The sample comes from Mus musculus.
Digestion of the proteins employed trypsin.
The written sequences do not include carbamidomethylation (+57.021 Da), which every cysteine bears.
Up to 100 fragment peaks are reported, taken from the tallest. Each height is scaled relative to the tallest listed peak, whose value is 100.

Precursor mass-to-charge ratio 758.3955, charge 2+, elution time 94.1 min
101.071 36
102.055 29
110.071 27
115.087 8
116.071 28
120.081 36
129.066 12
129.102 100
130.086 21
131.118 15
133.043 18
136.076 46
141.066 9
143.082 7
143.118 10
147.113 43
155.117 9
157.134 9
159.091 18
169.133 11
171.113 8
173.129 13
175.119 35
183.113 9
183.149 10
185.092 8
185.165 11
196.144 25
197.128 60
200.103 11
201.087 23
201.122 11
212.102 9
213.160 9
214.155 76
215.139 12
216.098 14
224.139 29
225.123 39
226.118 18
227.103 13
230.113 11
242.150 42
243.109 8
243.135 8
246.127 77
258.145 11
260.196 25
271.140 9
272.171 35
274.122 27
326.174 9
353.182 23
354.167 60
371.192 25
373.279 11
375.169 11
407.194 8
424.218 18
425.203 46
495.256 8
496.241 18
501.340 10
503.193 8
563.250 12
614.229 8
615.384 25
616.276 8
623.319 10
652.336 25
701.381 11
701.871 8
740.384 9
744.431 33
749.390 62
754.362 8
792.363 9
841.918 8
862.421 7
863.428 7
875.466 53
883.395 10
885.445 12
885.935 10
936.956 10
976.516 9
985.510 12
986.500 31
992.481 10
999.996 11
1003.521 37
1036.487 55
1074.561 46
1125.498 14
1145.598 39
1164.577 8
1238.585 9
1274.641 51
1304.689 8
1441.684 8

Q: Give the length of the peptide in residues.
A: 13 residues.

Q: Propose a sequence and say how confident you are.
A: QLEAAQMENQLLK (99%)

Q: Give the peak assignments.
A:
101.071 a1
102.055 Imm-E
115.087 AA-CO internal
129.102 y1-H2O
130.086 y1-NH3
143.082 AA internal
147.113 y1
200.103 AQ internal
201.087 EA internal
214.155 a2
215.139 LE-CO internal
224.139 b2-H2O
225.123 b2-NH3
242.150 b2
243.109 NQ internal
243.135 LE internal
260.196 y2
271.140 AAQ internal
353.182 b3-H2O
354.167 b3-NH3
371.192 b3
373.279 y3
424.218 b4-H2O
425.203 b4-NH3
495.256 b5-H2O
496.241 b5-NH3
501.340 y4
503.193 QMEN internal
615.384 y5
623.319 b6-H2O
744.431 y6
749.390 p-H2O(2+)
754.362 b7-H2O
875.466 y7
883.395 b8-H2O
985.510 y8-H2O
986.500 y8-NH3
1003.521 y8
1074.561 y9
1125.498 b10-H2O
1145.598 y10
1238.585 b11-H2O
1274.641 y11